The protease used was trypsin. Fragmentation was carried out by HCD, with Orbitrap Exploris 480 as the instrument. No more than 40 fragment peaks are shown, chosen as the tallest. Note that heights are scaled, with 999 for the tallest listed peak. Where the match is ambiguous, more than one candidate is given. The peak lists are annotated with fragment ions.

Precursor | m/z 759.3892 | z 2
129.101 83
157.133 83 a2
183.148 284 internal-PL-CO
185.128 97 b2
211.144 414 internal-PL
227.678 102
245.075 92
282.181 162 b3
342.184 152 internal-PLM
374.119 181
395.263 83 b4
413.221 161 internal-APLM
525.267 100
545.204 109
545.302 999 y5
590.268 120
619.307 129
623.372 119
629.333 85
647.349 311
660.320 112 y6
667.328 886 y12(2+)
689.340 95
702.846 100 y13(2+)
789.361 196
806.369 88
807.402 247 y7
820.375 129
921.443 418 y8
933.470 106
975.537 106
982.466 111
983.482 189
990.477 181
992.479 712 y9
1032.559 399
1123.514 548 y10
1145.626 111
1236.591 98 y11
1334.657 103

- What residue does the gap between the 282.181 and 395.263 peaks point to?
  gap=113.082; residue=leucine or isoleucine (L/I); residue mass=113.084

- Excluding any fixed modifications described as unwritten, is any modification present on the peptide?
  No, none to report.

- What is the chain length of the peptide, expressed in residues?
  It has 14 residues.

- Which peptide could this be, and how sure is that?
  IAPLMANFDPSVSR [confident]

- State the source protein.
  Plexin domain-containing protein 2 (PLXDC2, Q6UX71), residues 199 to 212.

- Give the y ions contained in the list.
  y5, y6, y7, y8, y9, y10, y11, y12 and y13.

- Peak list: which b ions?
  b2, b3 and b4.